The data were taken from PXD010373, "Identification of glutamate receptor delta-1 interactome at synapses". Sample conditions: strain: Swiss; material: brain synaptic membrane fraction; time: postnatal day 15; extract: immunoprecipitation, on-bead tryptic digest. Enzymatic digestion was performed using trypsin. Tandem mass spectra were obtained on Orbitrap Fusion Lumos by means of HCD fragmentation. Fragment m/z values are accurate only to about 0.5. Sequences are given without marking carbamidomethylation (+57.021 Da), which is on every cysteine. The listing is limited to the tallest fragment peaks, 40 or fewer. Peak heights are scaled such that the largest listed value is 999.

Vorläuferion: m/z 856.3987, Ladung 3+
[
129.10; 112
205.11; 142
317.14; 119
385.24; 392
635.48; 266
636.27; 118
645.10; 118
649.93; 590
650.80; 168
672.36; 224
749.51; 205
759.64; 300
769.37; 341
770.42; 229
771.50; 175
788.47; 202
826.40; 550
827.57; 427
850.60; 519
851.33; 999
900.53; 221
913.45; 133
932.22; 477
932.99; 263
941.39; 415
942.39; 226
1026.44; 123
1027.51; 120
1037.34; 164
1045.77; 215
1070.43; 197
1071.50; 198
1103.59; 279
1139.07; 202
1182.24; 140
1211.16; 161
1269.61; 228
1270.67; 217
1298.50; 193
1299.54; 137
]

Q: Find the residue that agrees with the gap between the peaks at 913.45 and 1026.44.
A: A gap of 112.99 fits leucine or isoleucine (L/I), residue mass 113.08.

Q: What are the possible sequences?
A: FGSADNIAHLKDPMEDGPPEEAAR
Estimated confidence: confident
Other possibilities: n/a

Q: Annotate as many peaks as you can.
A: y3 = 317.14; y6 = 672.36; y7 = 769.37; y7++ = 385.24; y8 = 826.40; y9 = 941.39; y10 = 1070.43; y12 = 1298.50; y12++ = 649.93; y17++ = 932.22; y19++ = 1045.77; y21+++ = 759.64; y22++ = 1182.24; y22+++ = 788.47; b2 = 205.11; b9 = 913.45; b10 = 1026.44; b12 = 1269.61; b12++ = 635.48; b14++ = 749.51; parent-H2O+++ = 850.60; y9 M+1 = 942.39; b12 M+1 = 1270.67; y12 M+1 = 1299.54